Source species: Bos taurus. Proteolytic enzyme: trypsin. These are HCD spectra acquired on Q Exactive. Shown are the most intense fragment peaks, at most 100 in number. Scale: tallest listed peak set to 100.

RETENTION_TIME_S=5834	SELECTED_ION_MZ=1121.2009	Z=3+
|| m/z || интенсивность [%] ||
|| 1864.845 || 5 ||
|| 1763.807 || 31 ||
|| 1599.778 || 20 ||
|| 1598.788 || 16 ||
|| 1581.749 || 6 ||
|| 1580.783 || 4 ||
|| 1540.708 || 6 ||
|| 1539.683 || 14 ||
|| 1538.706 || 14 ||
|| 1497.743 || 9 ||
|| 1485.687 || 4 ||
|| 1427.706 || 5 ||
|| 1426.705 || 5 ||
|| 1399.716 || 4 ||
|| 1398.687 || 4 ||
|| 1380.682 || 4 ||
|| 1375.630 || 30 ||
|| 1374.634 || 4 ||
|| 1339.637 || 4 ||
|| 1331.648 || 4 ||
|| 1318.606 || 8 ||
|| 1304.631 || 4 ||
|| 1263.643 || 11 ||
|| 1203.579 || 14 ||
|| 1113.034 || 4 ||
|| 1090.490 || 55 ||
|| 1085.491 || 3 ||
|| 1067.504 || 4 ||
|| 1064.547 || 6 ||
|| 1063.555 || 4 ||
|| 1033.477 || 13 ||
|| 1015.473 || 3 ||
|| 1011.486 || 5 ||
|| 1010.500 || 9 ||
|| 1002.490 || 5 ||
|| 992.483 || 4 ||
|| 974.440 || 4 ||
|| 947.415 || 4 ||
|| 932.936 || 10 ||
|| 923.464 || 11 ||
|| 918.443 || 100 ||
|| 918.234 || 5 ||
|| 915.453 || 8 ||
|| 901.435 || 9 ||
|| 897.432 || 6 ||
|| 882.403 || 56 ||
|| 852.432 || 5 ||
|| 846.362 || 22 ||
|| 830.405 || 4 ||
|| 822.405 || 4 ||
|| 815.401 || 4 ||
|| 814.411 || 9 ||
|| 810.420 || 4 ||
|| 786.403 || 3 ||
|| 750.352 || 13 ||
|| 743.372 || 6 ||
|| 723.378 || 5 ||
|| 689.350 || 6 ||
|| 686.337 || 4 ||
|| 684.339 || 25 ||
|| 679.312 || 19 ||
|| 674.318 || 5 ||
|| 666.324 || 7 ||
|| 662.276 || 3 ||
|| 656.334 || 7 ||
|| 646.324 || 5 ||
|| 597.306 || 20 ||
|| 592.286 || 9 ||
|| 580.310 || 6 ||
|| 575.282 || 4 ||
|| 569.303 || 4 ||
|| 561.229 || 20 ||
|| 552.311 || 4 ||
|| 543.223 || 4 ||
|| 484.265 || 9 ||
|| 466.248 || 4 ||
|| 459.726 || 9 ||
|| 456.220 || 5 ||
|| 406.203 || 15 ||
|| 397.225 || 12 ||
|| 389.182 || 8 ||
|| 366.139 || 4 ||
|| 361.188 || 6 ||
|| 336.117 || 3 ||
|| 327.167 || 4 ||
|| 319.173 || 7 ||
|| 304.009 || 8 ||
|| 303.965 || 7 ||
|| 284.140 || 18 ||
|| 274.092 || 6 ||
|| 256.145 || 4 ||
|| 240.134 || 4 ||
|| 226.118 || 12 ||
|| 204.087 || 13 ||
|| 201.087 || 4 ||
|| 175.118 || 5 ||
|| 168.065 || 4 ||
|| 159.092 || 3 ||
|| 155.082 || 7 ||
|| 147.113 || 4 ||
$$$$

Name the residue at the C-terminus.
Arginine, written R.

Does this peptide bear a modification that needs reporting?
None to report.

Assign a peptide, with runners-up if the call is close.
AEPWLSPAASGPVYATPGAYGDIGDPAASWSGSR [99%]

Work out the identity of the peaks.
155.082 -> internal GP, 159.092 -> imm(W), 175.118 -> y1+, 201.087 -> b2+, 226.118 -> internal PGA, 240.134 -> internal PAA, 256.145 -> internal PW-CO, 284.140 -> internal PW, 319.173 -> y3+, 327.167 -> internal SPAA, 336.117 -> internal YGD, 389.182 -> y4-NH3+, 397.225 -> internal PWL, 406.203 -> y4+, 459.726 -> y9++, 561.229 -> internal PGAYGD, 592.286 -> y5+, 597.306 -> b5+, 666.324 -> b6-H2O+, 679.312 -> y6+, 684.339 -> b6+, 750.352 -> y7+, 852.432 -> b8+, 882.403 -> y18++, 918.443 -> y9+, 923.464 -> b9+, 932.936 -> y19++, 992.483 -> b10-H2O+, 1010.500 -> b10+, 1015.473 -> y10-H2O+, 1033.477 -> y10+, 1067.504 -> b11+, 1090.490 -> y11+, 1203.579 -> y12+, 1263.643 -> b13+, 1318.606 -> y13+, 1339.637 -> y28++, 1374.634 -> y29-NH3++, 1375.630 -> y14+, 1426.705 -> b14+, 1427.706 -> b14+ 13C, 1497.743 -> b15+, 1538.706 -> y15+, 1580.783 -> b16-H2O+, 1598.788 -> b16+, 1763.807 -> y18+, 1864.845 -> y19+